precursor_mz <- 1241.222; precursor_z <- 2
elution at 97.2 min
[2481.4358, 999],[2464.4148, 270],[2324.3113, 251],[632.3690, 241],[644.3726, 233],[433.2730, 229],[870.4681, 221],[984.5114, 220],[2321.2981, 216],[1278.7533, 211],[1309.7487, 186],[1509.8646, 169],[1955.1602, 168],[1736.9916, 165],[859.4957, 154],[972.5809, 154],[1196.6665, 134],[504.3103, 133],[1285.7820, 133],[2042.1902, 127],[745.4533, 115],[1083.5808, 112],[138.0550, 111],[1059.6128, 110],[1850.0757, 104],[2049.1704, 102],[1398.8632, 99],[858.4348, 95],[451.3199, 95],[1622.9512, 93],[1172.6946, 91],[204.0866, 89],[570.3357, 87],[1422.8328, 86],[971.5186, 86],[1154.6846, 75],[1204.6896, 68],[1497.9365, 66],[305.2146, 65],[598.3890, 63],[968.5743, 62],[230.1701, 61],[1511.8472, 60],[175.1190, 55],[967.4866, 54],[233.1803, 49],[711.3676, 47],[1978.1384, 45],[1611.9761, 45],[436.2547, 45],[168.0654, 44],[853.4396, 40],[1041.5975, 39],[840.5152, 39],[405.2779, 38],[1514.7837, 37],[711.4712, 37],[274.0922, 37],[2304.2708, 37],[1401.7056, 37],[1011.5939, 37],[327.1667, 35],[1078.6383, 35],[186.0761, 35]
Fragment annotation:
y1 +R: 175.1190
y6: 644.3726
y8 +PE: 870.4681
y9 +N: 984.5114
y10 +V: 1083.5808
y11 +L: 1196.6665
y12 +L: 1309.7487
y13 +I: 1422.8328
y14 +S: 1509.8646
y15 +L: 1622.9512
y16 +N: 1736.9916
y17 +L: 1850.0757
y18 +Q: 1978.1384
y19 +A: 2049.1704
b1 +(tmtpro)-Q: 433.2730
b2 +A: 504.3103
b3 +Q: 632.3690
b4 +L: 745.4533
b5 +N: 859.4957
b6 +L: 972.5809
b7 +S: 1059.6128
b8 +I: 1172.6946
b9 +L: 1285.7820
b10 +L: 1398.8632
b11 +V: 1497.9365
b12 +N: 1611.9761
y8-NH3: 853.4396
y9-NH3: 967.4866
b7-H2O: 1041.5975
b8-H2O: 1154.6846
a1: 405.2779
p: 2481.4358
tag ion: 305.2146
Call: (tmtpro)-QAQLNLSILLVNPEGPTLTR
How sure: firm
Formula: C104[13C]7H190N28[15N]2O33; Taxon: Rattus norvegicus; Order taken from the database: P13-E14, G15-T19

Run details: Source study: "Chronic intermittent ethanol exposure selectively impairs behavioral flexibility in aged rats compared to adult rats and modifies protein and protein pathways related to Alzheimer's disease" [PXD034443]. The analysed material came from Rattus norvegicus. Recorded for this sample: material: hippocampus; time: aged (70 weeks old at start); tmt mix: ethanol gavage and water gavage rats; fraction: 15. The sample was digested using trypsin. The peptides were measured on Q Exactive HF.